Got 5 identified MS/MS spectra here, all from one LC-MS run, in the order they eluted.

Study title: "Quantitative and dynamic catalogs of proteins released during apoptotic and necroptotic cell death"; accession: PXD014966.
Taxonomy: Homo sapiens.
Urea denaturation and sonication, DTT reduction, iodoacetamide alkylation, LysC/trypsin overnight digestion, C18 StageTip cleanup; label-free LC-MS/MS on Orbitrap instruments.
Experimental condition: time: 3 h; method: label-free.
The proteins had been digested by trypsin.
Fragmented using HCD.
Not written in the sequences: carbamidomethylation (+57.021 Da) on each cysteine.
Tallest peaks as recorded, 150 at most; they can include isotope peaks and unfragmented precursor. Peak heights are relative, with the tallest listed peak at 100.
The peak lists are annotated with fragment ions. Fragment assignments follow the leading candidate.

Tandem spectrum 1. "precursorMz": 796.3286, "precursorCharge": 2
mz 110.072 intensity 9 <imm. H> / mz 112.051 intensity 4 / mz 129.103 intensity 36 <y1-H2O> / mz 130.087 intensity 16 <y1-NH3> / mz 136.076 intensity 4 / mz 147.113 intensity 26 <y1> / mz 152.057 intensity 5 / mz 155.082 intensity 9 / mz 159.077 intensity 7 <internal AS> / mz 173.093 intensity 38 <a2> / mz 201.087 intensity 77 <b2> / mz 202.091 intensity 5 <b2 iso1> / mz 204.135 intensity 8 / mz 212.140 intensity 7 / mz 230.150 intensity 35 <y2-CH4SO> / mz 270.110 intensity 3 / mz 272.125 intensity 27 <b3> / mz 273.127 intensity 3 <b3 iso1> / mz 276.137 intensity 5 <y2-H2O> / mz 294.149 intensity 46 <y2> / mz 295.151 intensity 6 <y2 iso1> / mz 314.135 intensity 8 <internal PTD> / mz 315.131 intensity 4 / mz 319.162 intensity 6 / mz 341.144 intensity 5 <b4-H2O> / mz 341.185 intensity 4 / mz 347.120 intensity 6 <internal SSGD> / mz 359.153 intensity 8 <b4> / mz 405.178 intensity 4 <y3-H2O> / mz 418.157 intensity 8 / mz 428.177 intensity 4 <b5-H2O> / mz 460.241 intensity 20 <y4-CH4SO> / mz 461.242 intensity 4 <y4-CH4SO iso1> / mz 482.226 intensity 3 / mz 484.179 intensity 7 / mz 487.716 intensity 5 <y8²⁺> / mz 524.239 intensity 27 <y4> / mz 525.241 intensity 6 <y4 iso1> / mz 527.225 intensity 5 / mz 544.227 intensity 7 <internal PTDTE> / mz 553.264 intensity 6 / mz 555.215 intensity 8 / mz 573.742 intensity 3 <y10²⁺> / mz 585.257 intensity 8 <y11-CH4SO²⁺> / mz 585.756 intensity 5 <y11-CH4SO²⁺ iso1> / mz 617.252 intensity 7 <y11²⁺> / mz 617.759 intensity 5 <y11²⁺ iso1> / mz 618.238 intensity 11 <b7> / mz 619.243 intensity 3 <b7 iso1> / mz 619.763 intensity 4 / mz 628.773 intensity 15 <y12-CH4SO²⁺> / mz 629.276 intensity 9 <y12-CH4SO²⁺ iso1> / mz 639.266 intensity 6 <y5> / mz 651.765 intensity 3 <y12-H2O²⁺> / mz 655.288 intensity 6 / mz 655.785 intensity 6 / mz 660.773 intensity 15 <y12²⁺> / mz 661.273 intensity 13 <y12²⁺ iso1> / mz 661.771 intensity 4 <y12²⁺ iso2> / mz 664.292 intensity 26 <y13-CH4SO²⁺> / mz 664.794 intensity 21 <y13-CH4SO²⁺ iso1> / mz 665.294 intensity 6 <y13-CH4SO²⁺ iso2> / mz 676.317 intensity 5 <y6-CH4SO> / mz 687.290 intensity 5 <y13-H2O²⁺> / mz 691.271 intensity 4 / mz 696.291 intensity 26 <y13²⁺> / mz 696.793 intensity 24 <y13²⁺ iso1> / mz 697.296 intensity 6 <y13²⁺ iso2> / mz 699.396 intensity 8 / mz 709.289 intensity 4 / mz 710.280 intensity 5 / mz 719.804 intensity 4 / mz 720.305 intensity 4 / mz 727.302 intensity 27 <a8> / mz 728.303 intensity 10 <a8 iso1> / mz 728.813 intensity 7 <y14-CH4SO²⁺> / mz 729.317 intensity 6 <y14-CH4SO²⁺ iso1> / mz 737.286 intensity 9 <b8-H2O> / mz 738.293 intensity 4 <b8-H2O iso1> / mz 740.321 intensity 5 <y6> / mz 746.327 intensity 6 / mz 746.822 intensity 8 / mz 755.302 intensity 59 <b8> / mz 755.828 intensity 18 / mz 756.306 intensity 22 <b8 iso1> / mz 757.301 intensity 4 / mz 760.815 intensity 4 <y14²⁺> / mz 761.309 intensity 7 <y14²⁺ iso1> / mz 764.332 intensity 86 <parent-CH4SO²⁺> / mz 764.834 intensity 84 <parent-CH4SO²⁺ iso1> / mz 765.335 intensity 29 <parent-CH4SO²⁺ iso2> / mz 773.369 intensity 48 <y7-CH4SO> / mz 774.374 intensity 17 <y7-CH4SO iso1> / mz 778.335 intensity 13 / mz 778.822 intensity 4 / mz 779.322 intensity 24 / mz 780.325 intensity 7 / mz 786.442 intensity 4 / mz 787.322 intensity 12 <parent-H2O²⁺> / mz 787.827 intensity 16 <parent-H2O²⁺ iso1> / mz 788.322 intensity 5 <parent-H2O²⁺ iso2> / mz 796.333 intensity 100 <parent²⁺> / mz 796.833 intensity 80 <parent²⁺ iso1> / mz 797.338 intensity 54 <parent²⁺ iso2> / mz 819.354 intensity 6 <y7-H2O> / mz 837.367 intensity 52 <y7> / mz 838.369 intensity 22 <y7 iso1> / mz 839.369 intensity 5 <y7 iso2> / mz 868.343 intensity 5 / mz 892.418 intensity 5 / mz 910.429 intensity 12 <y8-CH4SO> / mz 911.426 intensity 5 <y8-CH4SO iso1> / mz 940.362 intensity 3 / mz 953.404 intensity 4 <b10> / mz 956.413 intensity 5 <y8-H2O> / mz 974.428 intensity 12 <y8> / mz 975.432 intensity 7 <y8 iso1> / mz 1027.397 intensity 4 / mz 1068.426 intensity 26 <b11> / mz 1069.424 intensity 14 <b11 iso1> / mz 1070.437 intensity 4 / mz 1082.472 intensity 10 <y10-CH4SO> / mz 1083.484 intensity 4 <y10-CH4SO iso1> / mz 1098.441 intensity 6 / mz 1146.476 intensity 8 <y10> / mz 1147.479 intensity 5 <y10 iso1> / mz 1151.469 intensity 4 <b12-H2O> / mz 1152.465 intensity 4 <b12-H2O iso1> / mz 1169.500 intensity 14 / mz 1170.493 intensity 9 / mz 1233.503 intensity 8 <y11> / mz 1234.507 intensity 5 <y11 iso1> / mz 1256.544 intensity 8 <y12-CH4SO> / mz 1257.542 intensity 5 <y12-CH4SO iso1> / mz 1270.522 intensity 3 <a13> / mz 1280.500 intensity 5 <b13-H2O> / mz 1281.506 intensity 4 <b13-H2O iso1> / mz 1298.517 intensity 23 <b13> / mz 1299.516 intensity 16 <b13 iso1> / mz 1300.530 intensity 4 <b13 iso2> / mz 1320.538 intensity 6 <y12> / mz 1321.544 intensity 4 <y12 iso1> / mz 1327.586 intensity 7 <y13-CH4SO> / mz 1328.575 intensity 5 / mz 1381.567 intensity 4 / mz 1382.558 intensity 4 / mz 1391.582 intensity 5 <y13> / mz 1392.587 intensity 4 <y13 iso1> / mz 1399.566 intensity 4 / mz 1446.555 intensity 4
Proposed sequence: AEASSGDHPTDTEM[Oxidation]K (confidence 0.99)
Modifications: oxidation on M14 | Backbone bonds with an ion: 12 of 14 | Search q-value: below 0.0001 | Taxon: Homo sapiens

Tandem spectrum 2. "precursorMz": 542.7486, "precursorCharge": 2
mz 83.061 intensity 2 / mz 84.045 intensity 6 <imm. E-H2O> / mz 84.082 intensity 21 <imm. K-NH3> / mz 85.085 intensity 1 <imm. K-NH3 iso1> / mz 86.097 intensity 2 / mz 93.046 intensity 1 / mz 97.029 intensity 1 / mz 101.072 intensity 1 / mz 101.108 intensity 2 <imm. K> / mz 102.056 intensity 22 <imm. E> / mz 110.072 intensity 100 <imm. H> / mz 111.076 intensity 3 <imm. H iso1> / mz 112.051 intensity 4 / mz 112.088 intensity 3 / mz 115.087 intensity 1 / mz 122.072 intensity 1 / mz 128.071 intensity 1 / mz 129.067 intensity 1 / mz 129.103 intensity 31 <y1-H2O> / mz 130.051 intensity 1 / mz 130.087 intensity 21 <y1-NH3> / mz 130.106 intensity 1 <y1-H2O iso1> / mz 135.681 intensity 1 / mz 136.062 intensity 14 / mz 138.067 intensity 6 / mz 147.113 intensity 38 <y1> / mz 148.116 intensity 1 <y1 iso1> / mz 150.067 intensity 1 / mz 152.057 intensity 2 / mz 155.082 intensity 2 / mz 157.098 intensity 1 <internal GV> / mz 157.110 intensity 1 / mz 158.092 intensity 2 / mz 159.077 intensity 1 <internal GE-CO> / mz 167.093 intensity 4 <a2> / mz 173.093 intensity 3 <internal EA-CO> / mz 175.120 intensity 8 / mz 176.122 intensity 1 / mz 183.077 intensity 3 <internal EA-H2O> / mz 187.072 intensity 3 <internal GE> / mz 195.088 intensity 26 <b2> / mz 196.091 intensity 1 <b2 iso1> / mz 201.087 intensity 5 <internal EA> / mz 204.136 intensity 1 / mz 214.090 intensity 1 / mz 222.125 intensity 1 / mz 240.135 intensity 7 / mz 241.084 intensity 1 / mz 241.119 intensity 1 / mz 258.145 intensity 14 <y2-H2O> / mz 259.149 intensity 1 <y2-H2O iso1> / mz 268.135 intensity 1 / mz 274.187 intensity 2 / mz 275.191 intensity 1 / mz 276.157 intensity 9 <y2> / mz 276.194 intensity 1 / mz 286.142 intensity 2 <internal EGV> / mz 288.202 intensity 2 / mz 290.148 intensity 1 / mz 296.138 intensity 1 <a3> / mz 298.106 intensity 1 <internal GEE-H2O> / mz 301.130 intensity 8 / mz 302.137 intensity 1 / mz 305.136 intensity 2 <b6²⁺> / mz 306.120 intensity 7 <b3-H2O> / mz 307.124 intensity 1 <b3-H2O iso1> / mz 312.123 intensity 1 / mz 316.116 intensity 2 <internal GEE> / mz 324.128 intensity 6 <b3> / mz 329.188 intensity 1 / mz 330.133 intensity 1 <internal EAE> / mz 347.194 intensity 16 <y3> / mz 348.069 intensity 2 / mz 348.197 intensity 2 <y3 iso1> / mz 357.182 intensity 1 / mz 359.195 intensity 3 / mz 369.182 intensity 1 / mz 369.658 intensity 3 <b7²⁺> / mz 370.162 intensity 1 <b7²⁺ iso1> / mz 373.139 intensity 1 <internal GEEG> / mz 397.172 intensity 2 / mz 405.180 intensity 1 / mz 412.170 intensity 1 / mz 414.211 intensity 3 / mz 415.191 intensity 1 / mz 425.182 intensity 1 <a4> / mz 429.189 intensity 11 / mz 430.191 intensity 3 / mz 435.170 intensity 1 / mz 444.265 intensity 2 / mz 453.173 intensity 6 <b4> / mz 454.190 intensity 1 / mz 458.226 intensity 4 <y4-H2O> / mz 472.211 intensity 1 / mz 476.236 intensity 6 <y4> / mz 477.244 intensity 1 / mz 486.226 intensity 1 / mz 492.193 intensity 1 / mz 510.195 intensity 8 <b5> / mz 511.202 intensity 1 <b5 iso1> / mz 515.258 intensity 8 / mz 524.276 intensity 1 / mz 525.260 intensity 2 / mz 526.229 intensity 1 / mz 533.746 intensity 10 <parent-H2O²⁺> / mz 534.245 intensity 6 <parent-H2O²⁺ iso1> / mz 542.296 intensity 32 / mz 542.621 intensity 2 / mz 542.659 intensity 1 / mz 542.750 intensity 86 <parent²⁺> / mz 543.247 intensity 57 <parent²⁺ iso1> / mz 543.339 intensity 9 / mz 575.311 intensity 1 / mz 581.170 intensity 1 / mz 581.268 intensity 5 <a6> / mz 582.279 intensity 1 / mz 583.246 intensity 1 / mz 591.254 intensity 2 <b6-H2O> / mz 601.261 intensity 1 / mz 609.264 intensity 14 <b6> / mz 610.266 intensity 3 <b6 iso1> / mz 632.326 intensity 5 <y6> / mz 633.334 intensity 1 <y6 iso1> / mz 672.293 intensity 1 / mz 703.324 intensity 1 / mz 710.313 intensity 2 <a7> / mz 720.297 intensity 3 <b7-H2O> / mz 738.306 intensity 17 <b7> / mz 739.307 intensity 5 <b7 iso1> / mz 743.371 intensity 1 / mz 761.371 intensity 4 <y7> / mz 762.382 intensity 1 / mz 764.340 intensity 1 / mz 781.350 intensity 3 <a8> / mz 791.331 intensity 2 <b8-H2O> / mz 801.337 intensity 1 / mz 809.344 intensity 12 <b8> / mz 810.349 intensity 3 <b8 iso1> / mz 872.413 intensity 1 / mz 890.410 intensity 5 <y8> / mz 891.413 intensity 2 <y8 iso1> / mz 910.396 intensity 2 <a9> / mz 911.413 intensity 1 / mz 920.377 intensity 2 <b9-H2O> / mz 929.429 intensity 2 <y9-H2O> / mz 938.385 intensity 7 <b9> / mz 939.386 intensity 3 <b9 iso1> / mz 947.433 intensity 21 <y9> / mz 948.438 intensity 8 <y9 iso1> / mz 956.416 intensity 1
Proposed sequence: HGEEGVEAEK (confidence 0.99)
Modifications: none | Backbone bonds with an ion: 9 of 9 | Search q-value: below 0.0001 | Taxon: Homo sapiens

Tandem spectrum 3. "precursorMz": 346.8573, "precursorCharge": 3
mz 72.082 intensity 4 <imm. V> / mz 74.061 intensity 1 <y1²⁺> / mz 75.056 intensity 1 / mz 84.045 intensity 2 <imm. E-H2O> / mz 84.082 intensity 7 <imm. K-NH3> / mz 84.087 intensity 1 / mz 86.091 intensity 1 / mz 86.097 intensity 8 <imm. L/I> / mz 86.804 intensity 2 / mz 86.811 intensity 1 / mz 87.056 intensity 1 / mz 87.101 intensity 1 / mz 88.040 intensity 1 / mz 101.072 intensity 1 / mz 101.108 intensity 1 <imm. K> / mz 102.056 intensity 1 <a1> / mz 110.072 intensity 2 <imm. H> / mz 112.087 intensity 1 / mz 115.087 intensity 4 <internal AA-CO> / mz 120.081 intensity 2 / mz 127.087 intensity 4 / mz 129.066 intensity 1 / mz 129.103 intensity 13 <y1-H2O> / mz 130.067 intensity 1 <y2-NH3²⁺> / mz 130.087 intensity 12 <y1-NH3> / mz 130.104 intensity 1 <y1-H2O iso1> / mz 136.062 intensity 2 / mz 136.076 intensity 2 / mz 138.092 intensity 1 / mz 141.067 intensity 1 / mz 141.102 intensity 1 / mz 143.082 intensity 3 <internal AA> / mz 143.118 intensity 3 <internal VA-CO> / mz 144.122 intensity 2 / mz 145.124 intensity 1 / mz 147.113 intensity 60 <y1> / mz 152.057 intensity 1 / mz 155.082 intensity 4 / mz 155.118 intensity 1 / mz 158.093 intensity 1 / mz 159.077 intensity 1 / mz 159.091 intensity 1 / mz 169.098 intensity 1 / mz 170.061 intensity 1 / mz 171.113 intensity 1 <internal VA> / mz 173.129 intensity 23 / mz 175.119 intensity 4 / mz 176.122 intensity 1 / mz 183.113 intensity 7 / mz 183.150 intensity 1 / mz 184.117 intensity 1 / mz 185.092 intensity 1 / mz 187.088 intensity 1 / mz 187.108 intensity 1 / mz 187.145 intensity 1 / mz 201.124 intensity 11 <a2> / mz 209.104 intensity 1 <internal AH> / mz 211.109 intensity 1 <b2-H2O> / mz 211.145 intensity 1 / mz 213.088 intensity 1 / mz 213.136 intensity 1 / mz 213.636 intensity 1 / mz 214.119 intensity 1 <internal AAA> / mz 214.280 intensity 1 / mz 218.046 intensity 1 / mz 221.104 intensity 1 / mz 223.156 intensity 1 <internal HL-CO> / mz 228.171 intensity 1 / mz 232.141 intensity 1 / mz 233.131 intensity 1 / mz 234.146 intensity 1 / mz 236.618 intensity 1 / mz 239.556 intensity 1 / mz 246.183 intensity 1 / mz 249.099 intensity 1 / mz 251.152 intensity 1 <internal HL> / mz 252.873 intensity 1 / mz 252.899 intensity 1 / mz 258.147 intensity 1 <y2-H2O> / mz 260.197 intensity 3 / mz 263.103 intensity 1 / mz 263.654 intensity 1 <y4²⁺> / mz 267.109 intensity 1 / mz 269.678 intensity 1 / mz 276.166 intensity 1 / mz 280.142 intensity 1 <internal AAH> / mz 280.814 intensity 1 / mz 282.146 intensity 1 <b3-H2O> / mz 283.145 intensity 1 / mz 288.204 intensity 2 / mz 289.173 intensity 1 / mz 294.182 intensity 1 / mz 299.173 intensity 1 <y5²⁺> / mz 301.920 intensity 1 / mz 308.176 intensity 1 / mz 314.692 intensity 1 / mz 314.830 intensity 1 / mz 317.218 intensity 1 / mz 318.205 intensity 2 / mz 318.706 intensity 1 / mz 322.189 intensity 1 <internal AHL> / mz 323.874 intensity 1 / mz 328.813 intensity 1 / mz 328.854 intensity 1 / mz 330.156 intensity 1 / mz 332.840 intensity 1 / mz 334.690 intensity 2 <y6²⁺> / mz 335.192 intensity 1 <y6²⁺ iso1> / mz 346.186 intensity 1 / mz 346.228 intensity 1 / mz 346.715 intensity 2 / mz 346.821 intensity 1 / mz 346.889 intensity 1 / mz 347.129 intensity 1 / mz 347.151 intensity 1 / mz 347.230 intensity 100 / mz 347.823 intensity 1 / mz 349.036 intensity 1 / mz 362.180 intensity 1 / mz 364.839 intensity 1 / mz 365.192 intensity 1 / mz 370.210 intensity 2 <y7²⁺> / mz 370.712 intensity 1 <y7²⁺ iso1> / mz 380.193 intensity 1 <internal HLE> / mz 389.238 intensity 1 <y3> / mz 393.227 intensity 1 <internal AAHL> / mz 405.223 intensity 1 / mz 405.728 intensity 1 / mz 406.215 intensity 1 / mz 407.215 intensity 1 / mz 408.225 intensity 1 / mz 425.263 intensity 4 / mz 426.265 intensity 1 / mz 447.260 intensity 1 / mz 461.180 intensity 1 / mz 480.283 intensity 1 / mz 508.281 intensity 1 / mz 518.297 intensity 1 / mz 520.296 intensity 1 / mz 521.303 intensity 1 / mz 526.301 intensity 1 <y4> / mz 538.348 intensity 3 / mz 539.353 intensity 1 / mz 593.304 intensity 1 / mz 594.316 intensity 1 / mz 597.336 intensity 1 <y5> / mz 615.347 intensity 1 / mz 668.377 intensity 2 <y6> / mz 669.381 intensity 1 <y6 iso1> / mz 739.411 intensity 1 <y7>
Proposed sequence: EVAAAAHLEK (confidence 0.95)
Modifications: none | Backbone bonds with an ion: 6 of 9 | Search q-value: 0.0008 | Taxon: Homo sapiens

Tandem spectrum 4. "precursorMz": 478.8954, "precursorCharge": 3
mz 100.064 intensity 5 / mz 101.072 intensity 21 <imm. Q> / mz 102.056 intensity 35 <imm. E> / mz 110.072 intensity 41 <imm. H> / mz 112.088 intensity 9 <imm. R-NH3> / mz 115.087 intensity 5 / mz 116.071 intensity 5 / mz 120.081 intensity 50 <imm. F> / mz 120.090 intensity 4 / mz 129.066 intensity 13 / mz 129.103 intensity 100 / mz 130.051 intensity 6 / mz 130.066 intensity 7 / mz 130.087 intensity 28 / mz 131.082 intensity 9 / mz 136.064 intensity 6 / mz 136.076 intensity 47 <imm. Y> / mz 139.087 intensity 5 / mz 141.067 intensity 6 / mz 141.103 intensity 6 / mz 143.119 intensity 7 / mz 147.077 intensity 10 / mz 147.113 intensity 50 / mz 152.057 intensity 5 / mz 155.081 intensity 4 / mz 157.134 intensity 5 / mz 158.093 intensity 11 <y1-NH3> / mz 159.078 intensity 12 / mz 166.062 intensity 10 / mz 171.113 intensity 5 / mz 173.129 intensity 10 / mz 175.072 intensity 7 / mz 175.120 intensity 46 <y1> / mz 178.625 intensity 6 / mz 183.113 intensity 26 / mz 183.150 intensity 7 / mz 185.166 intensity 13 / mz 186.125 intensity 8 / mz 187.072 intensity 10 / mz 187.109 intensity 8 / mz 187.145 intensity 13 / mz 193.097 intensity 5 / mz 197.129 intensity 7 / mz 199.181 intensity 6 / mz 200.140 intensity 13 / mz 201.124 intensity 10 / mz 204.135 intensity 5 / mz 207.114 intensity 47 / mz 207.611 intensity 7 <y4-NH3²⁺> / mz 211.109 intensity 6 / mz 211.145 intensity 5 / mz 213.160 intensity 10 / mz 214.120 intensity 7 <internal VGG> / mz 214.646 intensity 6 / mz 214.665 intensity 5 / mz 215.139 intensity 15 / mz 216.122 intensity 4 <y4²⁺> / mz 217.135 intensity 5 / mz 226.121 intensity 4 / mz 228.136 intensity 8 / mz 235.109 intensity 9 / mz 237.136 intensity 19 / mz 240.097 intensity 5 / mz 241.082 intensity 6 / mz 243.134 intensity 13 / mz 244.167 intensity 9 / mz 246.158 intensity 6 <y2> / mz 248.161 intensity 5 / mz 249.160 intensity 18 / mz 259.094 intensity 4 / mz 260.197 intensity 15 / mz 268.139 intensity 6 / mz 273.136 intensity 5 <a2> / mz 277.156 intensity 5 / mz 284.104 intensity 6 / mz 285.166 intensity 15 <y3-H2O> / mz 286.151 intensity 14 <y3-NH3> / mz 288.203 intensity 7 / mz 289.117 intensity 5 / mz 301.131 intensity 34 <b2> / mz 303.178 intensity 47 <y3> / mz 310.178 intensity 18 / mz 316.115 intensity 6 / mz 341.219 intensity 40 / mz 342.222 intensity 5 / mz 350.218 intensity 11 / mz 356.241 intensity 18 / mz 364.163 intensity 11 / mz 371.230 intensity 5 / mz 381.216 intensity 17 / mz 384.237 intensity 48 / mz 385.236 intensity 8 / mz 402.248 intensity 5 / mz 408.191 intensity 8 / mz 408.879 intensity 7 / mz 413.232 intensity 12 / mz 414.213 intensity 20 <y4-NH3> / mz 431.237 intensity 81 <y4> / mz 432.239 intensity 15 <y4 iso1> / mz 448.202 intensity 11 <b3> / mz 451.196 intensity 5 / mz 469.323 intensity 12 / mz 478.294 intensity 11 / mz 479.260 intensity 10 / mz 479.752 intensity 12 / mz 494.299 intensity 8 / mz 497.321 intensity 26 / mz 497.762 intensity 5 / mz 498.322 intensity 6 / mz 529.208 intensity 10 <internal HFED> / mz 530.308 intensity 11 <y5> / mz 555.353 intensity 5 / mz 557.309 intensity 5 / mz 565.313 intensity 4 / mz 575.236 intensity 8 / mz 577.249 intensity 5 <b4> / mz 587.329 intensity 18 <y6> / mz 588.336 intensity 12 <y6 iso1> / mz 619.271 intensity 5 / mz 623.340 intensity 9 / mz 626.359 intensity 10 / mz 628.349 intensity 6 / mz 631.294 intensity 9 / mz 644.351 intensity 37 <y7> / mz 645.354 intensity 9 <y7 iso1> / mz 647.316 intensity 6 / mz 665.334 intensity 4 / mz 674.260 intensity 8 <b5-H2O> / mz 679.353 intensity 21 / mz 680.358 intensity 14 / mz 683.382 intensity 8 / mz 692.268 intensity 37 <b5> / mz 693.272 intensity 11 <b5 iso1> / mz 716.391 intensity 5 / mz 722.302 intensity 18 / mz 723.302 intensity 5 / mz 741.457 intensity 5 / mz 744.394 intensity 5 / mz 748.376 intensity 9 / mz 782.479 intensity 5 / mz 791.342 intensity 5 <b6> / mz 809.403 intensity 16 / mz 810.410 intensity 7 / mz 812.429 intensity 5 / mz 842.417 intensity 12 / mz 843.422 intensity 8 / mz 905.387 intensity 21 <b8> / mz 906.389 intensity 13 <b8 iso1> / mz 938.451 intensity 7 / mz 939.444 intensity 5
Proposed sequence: YHFEDVGGVQGAR (confidence 0.99)
Modifications: none | Backbone bonds with an ion: 11 of 12 | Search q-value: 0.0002 | Taxon: Homo sapiens

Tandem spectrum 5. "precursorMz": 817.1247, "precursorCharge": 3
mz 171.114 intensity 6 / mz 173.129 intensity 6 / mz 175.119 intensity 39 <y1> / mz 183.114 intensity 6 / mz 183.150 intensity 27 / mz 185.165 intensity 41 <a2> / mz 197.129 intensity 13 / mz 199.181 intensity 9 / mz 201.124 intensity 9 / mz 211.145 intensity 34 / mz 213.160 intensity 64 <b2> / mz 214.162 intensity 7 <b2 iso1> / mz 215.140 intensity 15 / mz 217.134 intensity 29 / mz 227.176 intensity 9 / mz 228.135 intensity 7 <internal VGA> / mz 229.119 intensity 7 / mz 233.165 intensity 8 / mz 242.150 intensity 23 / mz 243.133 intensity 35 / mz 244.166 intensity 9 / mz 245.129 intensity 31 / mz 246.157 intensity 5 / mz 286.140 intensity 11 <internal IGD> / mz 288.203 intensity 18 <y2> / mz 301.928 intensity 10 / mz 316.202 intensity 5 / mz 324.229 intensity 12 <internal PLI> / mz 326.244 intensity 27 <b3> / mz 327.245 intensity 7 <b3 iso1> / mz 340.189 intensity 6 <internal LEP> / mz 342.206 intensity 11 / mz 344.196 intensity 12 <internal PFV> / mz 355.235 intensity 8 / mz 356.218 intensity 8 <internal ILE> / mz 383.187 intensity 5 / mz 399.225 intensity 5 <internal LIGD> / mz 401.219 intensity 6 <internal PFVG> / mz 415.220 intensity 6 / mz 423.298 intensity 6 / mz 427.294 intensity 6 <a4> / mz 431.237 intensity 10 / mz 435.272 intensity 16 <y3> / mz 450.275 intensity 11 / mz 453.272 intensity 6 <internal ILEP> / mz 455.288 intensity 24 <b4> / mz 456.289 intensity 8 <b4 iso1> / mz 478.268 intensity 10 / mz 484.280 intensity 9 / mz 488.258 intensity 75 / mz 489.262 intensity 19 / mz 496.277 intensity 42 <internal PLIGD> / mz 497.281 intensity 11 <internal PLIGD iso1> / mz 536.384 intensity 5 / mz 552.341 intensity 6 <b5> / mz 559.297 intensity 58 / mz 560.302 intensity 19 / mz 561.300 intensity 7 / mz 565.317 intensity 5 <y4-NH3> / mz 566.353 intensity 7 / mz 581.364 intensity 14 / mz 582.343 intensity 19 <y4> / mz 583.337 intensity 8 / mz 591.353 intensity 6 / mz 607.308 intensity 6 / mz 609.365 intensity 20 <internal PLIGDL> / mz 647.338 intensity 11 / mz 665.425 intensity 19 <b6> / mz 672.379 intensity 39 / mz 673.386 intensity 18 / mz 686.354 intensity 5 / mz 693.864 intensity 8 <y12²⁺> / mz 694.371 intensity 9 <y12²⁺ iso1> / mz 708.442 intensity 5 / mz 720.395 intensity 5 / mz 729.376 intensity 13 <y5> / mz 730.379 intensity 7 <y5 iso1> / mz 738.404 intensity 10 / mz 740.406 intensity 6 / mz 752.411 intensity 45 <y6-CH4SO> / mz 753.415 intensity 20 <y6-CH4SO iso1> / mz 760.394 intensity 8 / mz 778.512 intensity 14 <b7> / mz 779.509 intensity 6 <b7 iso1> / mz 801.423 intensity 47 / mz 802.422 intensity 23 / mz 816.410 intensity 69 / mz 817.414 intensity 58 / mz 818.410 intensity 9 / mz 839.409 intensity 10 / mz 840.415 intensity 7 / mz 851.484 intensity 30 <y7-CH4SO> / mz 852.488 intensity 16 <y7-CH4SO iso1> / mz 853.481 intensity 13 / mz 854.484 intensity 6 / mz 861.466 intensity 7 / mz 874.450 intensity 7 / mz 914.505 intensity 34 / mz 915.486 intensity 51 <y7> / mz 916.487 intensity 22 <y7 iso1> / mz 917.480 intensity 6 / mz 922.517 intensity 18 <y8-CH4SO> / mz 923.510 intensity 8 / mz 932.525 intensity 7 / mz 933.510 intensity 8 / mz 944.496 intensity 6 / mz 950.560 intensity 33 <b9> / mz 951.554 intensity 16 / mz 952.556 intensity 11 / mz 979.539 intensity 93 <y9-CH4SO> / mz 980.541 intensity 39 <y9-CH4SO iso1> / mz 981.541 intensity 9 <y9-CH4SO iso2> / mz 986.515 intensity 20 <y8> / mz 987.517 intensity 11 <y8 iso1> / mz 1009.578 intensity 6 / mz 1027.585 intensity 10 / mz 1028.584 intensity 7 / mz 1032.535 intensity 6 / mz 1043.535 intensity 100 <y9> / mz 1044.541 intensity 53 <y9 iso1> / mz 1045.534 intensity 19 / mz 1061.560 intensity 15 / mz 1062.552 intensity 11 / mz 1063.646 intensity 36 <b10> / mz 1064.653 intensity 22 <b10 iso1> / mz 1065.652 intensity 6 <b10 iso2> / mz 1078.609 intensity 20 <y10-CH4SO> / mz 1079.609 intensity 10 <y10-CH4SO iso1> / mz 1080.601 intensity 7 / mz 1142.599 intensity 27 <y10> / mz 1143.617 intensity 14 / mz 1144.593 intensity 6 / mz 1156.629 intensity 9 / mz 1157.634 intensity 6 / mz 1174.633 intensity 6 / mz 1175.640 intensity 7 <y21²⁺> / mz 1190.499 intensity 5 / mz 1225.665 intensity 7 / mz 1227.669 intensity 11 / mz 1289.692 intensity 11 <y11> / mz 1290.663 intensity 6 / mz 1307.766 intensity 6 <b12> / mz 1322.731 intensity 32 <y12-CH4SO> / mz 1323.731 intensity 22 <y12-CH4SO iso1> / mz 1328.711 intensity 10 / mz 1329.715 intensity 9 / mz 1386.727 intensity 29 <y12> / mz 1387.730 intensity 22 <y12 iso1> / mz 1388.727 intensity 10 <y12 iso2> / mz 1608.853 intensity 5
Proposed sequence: VILEPLIGDLPFVGAVSM[Oxidation]FFIR (confidence 0.99)
Modifications: oxidation on M18 | Backbone bonds with an ion: 19 of 21 | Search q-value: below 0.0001 | Taxon: Homo sapiens